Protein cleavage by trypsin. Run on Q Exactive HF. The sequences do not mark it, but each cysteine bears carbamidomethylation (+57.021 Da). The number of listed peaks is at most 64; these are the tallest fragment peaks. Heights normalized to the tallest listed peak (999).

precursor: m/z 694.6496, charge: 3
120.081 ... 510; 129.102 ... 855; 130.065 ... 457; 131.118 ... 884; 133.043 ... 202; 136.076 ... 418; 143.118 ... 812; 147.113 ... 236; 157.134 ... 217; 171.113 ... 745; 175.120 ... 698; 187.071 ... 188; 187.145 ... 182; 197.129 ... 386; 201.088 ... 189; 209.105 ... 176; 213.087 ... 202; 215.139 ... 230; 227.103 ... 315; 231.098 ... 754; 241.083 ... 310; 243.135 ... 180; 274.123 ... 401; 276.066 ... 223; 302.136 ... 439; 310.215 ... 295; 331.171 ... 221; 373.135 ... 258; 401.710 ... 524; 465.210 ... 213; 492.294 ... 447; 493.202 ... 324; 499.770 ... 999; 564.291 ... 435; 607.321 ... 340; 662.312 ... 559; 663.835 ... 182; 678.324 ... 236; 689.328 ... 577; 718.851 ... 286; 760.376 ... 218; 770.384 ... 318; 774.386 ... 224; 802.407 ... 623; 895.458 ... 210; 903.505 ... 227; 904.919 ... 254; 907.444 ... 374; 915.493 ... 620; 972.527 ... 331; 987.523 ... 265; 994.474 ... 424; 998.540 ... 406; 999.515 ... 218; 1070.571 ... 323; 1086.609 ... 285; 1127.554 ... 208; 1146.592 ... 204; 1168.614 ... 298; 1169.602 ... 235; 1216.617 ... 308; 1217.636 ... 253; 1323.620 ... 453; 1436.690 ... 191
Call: LCDEQLSNQSHYDFGLR (0.99)
Mods: only the fixed ones; Monoisotopic mass: 2080.9273 Da; Precursor error: -0.1 ppm; Share of listed intensity explained: 26%; Cleavages seen: 9 of 16; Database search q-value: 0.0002; Neutral mass: 2080.927 Da; Order not fixed by the main ion series: L1-C2, D3-Q5, S7-Q9, F14-L16
Peak identities:
  175.120 y1
  662.312 y11++
  120.081 F immonium
  1323.620 y11
  492.294 y4
  994.474 y8
  136.076 Y immonium
  274.123 b2
  907.444 y7
  607.321 y5
  770.384 y6
  718.851 y12++
  373.135 internal DEQ
  904.919 y15++
  133.043 C(cam) immonium
  1436.690 y12